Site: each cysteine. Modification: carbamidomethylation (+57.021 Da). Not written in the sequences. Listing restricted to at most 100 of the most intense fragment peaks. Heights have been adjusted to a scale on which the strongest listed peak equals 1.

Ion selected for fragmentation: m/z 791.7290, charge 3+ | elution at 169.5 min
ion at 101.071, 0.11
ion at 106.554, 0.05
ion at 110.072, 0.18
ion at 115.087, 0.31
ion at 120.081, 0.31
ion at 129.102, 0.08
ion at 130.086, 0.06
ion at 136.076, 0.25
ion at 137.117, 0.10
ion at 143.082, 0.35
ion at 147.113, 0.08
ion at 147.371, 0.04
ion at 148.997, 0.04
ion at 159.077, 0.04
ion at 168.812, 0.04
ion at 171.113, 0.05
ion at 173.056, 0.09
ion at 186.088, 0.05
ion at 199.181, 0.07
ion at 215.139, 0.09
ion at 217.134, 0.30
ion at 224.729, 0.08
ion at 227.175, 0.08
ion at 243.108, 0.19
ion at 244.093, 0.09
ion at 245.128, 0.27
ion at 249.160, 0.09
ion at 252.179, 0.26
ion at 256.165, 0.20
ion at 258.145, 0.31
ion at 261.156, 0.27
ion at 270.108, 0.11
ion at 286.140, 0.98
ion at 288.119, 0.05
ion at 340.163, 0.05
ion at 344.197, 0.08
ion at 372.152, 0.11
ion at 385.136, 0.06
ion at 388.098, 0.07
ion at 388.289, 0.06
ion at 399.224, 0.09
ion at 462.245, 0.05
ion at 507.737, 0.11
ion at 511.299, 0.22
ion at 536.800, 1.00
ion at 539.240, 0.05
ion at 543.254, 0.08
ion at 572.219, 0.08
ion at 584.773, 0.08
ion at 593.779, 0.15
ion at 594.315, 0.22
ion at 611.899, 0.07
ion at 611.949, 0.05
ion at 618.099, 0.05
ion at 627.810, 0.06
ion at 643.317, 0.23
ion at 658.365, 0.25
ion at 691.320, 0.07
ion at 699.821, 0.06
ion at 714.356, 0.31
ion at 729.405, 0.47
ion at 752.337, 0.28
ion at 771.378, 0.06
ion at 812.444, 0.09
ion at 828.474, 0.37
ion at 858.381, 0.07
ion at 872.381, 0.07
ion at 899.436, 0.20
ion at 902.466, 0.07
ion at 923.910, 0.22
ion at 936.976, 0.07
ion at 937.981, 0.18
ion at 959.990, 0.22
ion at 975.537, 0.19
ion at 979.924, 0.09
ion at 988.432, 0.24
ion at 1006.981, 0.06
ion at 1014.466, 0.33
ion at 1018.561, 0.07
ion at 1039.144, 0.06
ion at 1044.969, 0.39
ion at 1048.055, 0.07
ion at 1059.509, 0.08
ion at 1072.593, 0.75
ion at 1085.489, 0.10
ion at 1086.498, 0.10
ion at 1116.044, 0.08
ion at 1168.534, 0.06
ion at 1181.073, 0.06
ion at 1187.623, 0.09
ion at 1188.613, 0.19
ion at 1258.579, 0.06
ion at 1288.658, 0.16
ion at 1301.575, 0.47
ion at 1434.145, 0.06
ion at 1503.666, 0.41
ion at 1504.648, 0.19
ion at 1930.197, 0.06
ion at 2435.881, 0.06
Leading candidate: (+43.01)-VISHYAGQDATDPFVAFHINK (99%)
PTMs: carbamylation on the N-terminus | Elemental formula: C108H157N29O32 | Calculated monoisotopic mass: 2372.1549 Da | Explained intensity: 59% | From protein: Acyl-CoA (8-3)-desaturase (FADS1, O60427) | Observed mass: 2372.165 Da
Peak annotations:
mz,ion
147.113,y1
261.156,y2
511.299,y4
658.365,y5
729.405,y6
828.474,y7
975.537,y8
1072.593,y9
536.800,y9++
1187.623,y10
594.315,y10++
1288.658,y11
1059.509,y19++
1116.044,y20++
143.082,b1
256.165,b2
643.317,b5
714.356,b6
771.378,b7
899.436,b8
1014.466,b9
507.737,b9++
1085.489,b10
543.254,b10++
593.779,b11++
1301.575,b12
699.821,b13++
129.102,y1-H2O
130.086,y1-NH3
1006.981,y18-H2O++
462.245,b4-H2O
1168.534,b11-H2O
584.773,b11-H2O++
115.087,a1
171.113,internal-VA
186.088,internal-GQ
217.134,internal-PF-CO
244.093,internal-QD
245.128,internal-PF
270.108,internal-DAT-H2O
288.119,internal-DAT
344.197,internal-PFV
372.152,internal-AGQD
101.071,imm Q
110.072,imm H
120.081,imm F
136.076,imm Y
1086.498,b10 M+1

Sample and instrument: Sample species: Homo sapiens. enzyme=trypsin. The technique used to fragment the peptides was HCD.